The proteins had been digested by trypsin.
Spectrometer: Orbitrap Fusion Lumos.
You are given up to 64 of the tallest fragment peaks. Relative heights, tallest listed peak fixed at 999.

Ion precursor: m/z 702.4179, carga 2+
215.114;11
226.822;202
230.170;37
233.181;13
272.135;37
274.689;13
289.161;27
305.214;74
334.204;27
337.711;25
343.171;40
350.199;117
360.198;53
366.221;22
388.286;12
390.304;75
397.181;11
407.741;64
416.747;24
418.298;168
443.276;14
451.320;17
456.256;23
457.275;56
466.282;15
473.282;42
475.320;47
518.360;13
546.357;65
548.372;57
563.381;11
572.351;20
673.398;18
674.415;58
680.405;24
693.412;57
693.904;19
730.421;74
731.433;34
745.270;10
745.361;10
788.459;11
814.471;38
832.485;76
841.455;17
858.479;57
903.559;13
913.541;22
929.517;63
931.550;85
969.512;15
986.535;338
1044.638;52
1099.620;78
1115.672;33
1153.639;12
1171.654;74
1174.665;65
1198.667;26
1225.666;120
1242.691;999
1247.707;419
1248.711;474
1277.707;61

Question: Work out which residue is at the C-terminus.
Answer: R, arginine.

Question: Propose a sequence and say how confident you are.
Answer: [+304.2071]-LGAQGTVLAGGR
Posterior probability: 99%

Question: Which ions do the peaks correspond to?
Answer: y_2-NH3 = 215.114, y_3-NH3 = 272.135, y_3 = 289.161, intact tag = 305.214, y_4-NH3 = 343.171, y_4 = 360.198, a_1 = 390.304, b_1 = 418.298, y_5-NH3 = 456.256, y_5 = 473.282, b_2 = 475.320, a_3 = 518.360, b_3 = 546.357, y_6 = 572.351, y_7 = 673.398, b_4 = 674.415, p-H2O(2+) = 693.412, p-NH3(2+) = 693.904, y_8 = 730.421, b_5 = 731.433, b_6-H2O = 814.471, b_6 = 832.485, y_9-NH3 = 841.455, y_9 = 858.479, a_7 = 903.559, b_7-H2O = 913.541, y_10 = 929.517, b_7 = 931.550, y_11-NH3 = 969.512, y_11 = 986.535, b_8 = 1044.638, b_9 = 1115.672

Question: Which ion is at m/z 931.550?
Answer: At m/z 931.550 the ion is b_7, which denotes the first 7 residues (LGAQGTV), charge 1+.

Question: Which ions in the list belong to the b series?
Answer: b1, b2, b3, b4, b5, b6, b7, b8 and b9.

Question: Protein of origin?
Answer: Histidine--tRNA ligase (hisS, P60913), residues 276 to 287.

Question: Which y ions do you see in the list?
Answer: y3, y4, y5, y6, y7, y8, y9, y10 and y11.